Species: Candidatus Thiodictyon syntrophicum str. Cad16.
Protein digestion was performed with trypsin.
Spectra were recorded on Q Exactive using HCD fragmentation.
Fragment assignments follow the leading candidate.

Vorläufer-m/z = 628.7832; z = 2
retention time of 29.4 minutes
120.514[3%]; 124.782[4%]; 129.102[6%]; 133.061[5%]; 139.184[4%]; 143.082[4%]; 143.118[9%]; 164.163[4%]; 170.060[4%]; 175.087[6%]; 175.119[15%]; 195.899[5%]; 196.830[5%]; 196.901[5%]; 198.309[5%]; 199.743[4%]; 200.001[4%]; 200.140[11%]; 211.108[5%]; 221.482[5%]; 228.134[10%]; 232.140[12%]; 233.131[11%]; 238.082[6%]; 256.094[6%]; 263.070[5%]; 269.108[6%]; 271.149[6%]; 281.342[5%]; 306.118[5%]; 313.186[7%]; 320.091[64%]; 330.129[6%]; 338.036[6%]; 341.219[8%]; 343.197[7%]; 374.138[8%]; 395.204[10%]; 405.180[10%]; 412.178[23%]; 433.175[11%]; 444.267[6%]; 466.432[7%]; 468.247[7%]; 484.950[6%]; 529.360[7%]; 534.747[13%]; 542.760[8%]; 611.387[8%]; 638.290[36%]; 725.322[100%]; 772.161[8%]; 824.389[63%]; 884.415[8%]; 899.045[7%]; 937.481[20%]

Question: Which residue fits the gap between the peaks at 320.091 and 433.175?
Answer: Measured gap 113.084 versus residue mass 113.084: a match to leucine or isoleucine (L/I).

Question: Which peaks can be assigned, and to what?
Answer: 175.119: y1, 232.140: y2, 395.204: y3, 638.290: y6, 725.322: y7, 824.389: y8, 937.481: y9, 542.760: y10(2+), 320.091: b3, 433.175: b4, 256.094: b3-64, 468.247: b5-64, 405.180: a4, 263.070: DM[+15.9949] internal

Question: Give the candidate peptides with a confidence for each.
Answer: GDM[+15.9949]IVSGGEYGR
Certainty: 99%
Alternative assignments: -

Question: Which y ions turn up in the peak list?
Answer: y1, y2, y3, y6, y7, y8, y9 and y10.

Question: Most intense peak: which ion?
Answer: At m/z 725.322: y7, corresponding to the last 7 residues (SGGEYGR), charge 1+.

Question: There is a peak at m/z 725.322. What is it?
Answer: m/z: 725.322 | Ion: y7 | Description: the last 7 residues (SGGEYGR), charge 1+

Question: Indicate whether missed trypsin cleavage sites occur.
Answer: Zero missed sites.